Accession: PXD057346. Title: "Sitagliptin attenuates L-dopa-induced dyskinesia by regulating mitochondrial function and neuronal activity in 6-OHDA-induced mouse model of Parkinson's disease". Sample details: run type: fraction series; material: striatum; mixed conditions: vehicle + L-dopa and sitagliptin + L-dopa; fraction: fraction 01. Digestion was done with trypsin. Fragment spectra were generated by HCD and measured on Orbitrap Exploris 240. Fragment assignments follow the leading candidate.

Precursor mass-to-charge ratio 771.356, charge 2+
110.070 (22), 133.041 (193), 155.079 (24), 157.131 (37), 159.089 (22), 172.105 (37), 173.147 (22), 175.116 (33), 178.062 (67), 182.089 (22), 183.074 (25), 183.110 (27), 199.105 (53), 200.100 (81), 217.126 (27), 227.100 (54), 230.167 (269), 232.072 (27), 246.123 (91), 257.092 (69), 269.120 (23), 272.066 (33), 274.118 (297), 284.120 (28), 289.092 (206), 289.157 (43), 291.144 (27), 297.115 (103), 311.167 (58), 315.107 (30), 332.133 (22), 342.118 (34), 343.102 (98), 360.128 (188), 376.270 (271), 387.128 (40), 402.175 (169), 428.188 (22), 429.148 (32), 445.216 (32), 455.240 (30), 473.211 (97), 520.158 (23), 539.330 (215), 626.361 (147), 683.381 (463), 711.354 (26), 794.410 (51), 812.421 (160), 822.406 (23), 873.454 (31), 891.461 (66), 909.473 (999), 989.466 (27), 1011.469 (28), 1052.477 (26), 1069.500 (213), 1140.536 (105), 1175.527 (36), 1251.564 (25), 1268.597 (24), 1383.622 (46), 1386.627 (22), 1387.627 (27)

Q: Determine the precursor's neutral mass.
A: First m/z − 1.00728, then × 2: 1540.697 Da.

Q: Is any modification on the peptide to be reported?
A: Yes. Reportable: carbamidomethylation on C2, carbamidomethylation on C5 and a TMT 6/10/11-plex tag on K11.

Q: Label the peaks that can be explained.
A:
y6	909.473
y4	683.381
b2	274.118
y1	376.270
tag ion	230.167
y2	539.330
y7	1069.500
C[Carbamidomethyl]Q internal	289.092
imm(C(cam))	133.041
C[Carbamidomethyl]QA internal	360.128
b3	402.175
y5	812.421
y3	626.361
y8	1140.536
b4	473.211
a2	246.123
QA internal	200.100
y6-H2O	891.461
PE internal	227.100
PE-CO internal	199.105
y5-H2O	794.410
C[Carbamidomethyl]PE internal	387.128
QA-CO internal	172.105
a4	445.216
y6 2+	455.240
PEG internal	284.120
AC[Carbamidomethyl] internal	232.072
y7-NH3	1052.477
y9-NH3	1251.564
y9	1268.597
C[Carbamidomethyl]QAC[Carbamidomethyl] internal	520.158

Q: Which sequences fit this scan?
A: LC[Carbamidomethyl]QAC[Carbamidomethyl]PEGSYK[TMT6plex] (0.99)